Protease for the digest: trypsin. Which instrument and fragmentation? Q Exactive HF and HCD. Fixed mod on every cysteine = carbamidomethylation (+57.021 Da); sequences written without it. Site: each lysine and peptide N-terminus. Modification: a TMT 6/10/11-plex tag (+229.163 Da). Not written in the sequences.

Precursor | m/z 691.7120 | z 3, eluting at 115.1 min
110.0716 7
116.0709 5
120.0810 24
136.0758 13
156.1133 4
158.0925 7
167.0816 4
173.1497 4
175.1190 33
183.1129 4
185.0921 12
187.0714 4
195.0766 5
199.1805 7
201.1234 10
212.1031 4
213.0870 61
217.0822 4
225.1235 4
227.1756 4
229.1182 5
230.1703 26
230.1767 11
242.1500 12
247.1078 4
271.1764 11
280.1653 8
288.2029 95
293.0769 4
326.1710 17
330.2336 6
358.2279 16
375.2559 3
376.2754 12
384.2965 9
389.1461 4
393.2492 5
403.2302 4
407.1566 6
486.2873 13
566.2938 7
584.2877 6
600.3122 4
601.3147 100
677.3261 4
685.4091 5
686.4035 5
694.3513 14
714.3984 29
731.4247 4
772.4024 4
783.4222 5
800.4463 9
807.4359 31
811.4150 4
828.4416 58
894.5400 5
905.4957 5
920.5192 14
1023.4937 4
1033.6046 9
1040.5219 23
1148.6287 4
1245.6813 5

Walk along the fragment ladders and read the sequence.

Precursor m/z = 691.7120, charge = 3+, neutral mass = 2072.114 Da.

y ions: C-terminus first, starting mass water plus a proton (19.018):
y1 175.1190: +156.1012 = R
y2 288.2029: +113.0839 = L/I
y3 403.2302: +115.0273 = D
y4 566.2938: +163.0636 = Y
y5 694.3513: +128.0575 = Q
y6 807.4359: +113.0846 = L/I
y7 920.5192: +113.0833 = L/I
y8 1033.6046: +113.0854 = L/I
y9 1148.6287: +115.0241 = D
y10 1245.6813: +97.0526 = P
MH+ minus the last y ion: 827.44 = an open gap

b ladder, read from the N-terminal end, beginning with a proton (1.007):
b1 358.2279: +357.2206 = Q with the terminal +229.16
b2 486.2873: +128.0594 = Q
b3 601.3147: +115.0274 = D
b4 714.3984: +113.0837 = L/I
b5 828.4416: +114.0432 = N
b7 1040.5219: +212.0803 = a gap that fits D + P (order open)

Matched to QQDLNPDLILQYDIR, 2072.111 Da calc. Caveat: nothing in these steps tells L from I.

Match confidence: 99%
Peak annotations: 175.1190 = y1 | 288.2029 = y2 | 403.2302 = y3 | 566.2938 = y4 | 694.3513 = y5 | 807.4359 = y6 | 920.5192 = y7 | 1033.6046 = y8 | 1148.6287 = y9 | 1245.6813 = y10 | 358.2279 = b1 | 486.2873 = b2 | 601.3147 = b3 | 714.3984 = b4 | 828.4416 = b5 | 1040.5219 = b7 | 158.0925 = y1-NH3 | 271.1764 = y2-NH3 | 677.3261 = y5-NH3 | 584.2877 = b3-NH3 | 811.4150 = b5-NH3 | 1023.4937 = b7-NH3 | 330.2336 = a1 | 686.4035 = a4 | 800.4463 = a5 | 185.0921 = PD-CO internal | 199.1805 = LI-CO internal | 201.1234 = DL-CO internal | 212.1031 = NP internal | 213.0870 = PD internal | 227.1756 = LI internal | 229.1182 = DL internal | 242.1500 = LQ internal | 326.1710 = PDL internal | 407.1566 = QYD internal | 136.0758 = imm Y | 230.1703 = whole tag